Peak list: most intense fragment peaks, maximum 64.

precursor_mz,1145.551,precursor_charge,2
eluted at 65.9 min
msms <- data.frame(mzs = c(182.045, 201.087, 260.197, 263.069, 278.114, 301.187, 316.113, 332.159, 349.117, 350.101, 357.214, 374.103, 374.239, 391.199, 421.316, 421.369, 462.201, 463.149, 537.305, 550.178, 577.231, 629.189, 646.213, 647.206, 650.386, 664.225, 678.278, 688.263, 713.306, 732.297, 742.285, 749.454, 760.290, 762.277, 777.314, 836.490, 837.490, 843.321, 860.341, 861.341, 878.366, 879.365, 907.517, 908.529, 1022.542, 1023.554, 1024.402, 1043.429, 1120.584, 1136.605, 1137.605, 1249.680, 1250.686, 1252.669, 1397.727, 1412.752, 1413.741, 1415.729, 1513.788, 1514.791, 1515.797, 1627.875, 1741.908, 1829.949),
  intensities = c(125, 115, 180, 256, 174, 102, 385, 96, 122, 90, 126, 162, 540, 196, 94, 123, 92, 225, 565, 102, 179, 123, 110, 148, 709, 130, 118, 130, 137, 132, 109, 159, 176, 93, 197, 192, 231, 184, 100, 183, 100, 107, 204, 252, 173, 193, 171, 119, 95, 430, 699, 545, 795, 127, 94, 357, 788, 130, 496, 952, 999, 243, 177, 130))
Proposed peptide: AEDM[+15.9949]SNLTYLNDASVLYNLK (very strong, 99%)
Theoretical neutral mass: 2289.0835 Da | Share of listed intensity explained: 57% | Backbone bonds with an ion: 17 of 19 | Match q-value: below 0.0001 | Residues the ladder does not order: A1-E2, L19-K20
Peak annotations:
y11+ 13C	1250.69
y5+	650.39
y4+	537.31
y11+	1249.68
y3+	374.24
y13+	1513.79
y10+	1136.61
b3+	316.11
y12+	1412.75
internal DM[+15.9949]	263.07
b4+	463.15
y8+	907.52
b7+	777.31
internal YLN	391.20
y9+ 13C	1023.55
y7+	836.49
b8-NH3+	861.34
y2+	260.20
b7-NH3+	760.29
internal YN	278.11
y9+	1022.54
b9-NH3+	1024.40
y6+	749.45
b6-NH3+	647.21
b7-CH4SO+	713.31
b6+	664.23
y3-NH3+	357.21
internal M[+15.9949]SN	349.12
b2+	201.09
b6-H2O+	646.21
b8+ 13C	879.37
b5+	550.18
b8-H2O+	860.34
b8+	878.37
internal M[+15.9949]SNL	462.20
internal DM[+15.9949]S	350.10

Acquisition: The specimen is from Diaphorina citri. Whole psyllids cryoground, TCA/acetone precipitation, urea/TEAB resuspension, DTT reduction, MMTS alkylation, trypsin digestion, MCX SPE cleanup; LC-MS/MS on a Q Exactive. The proteins were cleaved with trypsin. MS/MS acquired on Q Exactive.